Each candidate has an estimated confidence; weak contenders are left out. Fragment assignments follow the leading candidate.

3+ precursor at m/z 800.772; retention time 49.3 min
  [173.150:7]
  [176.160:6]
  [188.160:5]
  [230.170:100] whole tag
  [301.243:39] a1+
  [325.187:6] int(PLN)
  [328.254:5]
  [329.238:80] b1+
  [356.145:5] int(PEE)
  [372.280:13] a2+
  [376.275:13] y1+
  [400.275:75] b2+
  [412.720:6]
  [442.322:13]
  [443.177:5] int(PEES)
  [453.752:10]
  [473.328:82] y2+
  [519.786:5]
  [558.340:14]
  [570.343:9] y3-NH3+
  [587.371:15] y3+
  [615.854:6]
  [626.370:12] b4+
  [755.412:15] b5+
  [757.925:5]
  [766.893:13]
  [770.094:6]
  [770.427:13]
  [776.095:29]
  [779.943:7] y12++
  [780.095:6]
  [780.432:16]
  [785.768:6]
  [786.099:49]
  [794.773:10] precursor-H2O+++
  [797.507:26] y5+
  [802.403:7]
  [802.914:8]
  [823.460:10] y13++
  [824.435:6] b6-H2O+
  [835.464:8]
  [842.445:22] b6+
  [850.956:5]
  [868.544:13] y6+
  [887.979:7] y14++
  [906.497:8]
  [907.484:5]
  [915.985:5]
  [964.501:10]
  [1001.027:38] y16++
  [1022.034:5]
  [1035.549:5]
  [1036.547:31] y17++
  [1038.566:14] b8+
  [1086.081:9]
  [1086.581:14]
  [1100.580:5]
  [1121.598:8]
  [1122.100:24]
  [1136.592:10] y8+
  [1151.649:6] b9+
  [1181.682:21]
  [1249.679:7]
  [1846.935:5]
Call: [TMT6plex]-VAPEESPVLLTEAPLNPK[TMT6plex] and a calcium ion in place of two protons (+37.947 Da), position not fixed by the fragments
Posterior probability: 0.90
Protein match: Skeletal muscle actin 1 (ActSK1, A0A0B5J9E4)
Location: 97-114

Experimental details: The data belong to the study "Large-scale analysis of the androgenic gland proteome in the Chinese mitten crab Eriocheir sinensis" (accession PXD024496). The sample is from Eriocheir sinensis. Experimental condition: material: androgenic gland. Protease for the digest: trypsin. How were the spectra acquired? On Q Exactive HF, using HCD.